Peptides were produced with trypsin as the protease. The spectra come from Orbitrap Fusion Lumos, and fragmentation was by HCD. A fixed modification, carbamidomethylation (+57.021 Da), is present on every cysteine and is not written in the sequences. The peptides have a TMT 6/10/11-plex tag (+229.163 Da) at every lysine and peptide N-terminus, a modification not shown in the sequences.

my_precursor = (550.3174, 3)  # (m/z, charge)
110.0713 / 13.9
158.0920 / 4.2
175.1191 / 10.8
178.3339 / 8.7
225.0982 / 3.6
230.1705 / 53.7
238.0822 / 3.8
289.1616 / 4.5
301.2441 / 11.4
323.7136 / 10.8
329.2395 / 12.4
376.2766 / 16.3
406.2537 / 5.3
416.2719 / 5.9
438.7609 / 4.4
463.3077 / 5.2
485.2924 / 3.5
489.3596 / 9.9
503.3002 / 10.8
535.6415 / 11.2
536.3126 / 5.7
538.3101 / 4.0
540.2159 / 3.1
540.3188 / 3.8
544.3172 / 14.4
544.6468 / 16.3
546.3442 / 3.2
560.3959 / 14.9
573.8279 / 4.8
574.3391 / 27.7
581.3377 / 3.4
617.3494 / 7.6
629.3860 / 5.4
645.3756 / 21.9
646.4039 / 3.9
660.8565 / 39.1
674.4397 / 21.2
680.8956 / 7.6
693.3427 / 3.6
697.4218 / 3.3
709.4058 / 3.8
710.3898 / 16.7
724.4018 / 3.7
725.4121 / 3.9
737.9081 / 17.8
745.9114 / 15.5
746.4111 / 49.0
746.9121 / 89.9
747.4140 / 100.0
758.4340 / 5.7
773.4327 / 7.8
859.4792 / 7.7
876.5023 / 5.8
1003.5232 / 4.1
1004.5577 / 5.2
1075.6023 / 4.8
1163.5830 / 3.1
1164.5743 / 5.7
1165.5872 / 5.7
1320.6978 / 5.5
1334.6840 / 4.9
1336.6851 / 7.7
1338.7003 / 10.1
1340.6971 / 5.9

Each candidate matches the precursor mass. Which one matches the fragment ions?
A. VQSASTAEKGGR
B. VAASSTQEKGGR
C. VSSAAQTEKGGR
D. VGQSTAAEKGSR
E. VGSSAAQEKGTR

Which one? C, VSSAAQTEKGGR.

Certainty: confident
Peak identities: y1 = 175.1191; y3 = 289.1616; y4^2+ = 323.7136; y6 = 876.5023; y6^2+ = 438.7609; y7 = 1004.5577; y8 = 1075.6023; y8^2+ = 538.3101; y9^2+ = 573.8279; y10^2+ = 617.3494; y11 = 1320.6978; y11^2+ = 660.8565; b1 = 329.2395; b2 = 416.2719; b3 = 503.3002; b4 = 574.3391; b5 = 645.3756; b6 = 773.4327; b8 = 1003.5232; b9^2+ = 680.8956; b10^2+ = 709.4058; b11^2+ = 737.9081; y1-NH3 = 158.0920; y4-NH3 = 629.3860; y5-NH3 = 758.4340; y6-NH3 = 859.4792; b3-H2O = 485.2924; a1 = 301.2441; a4 = 546.3442; p-H2O^3+ = 544.3172; p-NH3^3+ = 544.6468; cleaved tag = 230.1705